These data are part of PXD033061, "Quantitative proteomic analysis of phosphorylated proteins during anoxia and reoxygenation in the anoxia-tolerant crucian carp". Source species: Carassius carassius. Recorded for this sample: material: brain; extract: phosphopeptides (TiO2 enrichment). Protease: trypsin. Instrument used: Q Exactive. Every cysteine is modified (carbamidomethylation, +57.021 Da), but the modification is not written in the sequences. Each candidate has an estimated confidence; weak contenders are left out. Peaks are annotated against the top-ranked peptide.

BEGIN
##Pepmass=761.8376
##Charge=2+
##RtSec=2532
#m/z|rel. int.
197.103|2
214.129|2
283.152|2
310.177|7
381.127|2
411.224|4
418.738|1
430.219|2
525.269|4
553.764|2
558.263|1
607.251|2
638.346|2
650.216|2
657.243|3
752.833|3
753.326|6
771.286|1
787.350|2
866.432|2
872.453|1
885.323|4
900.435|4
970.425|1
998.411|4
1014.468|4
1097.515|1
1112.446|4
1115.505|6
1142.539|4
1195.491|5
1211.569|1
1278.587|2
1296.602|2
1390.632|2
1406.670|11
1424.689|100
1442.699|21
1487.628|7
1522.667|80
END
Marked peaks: 197.103: b2-NH3, 214.129: b2, 283.152: b3-H3PO4, 310.177: y2, 381.127: b3, 411.224: y3, 430.219: b4-H3PO4, 525.269: y4, 558.263: b10-H3PO4(2+), 607.251: b10(2+), 638.346: y5, 657.243: b5, 752.833: parent-H2O(2+), 753.326: parent-NH3(2+), 771.286: b6, 787.350: b7-H3PO4, 866.432: y7, 885.323: b7, 900.435: b8-H3PO4, 998.411: b8, 1014.468: b9-H3PO4, 1112.446: b9, 1115.505: b10-H3PO4, 1142.539: y9, 1195.491: b10-H2O, 1211.569: y10-H3PO4, 1278.587: b11-H3PO4, 1522.667: parent
Best hit: GRS(ph)FENNLNTYK
Estimated probability: 99%
Modified residues: phosphorylation on S3
Mass error: -0.4 ppm
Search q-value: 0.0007
Precursor neutral mass: 1521.661 Da
Stretches of unproven order: G1-R2, F4-E5, Y11-K12